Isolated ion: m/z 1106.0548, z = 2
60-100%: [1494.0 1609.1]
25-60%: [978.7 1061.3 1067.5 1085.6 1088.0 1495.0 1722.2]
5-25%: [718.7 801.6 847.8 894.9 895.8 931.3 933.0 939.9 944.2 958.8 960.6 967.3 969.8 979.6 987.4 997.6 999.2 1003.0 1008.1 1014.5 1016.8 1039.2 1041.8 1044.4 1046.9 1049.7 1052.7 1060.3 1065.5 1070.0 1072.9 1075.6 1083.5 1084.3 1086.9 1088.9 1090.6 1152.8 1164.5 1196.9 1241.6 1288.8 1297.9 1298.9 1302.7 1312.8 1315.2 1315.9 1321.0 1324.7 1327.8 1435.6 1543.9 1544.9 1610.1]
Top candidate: LYAAAIDPVTFAMDQTQIDK
Probability: 90%
Also possible: none close
Formula: C99H155N23O32S
Monoisotopic mass: 2210.0929 Da
Source protein: NAD(P)H-quinone oxidoreductase subunit M, chloroplastic (SELMODRAFT_125882, D8SVC3)
Species: Selaginella moellendorffii
Order taken from the database: L1-A3, P8-V9, D14-K20
What each peak is: 847.8 y7 | 978.7 y8 | 1049.7 y9 | 1196.9 y10 | 1297.9 y11 | 1494.0 y13 | 1609.1 y14 | 1722.2 y15 | 933.0 y17^2 | 718.7 b7 | 960.6 y8-H2O | 979.6 y8 13C | 1298.9 y11 13C | 1495.0 y13 13C | 1610.1 y14 13C

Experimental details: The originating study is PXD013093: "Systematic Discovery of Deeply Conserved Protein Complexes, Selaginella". The sample was sourced from Selaginella moellendorffii. The sample: run type: fraction series; material: green tissue; extract: native protein extract, size exclusion chromatography; fraction: SEC fraction 04. Proteolytic enzyme: trypsin. These spectra were measured on Orbitrap Fusion Lumos. Fragments were measured at unit resolution, so match them within 0.5 m/z.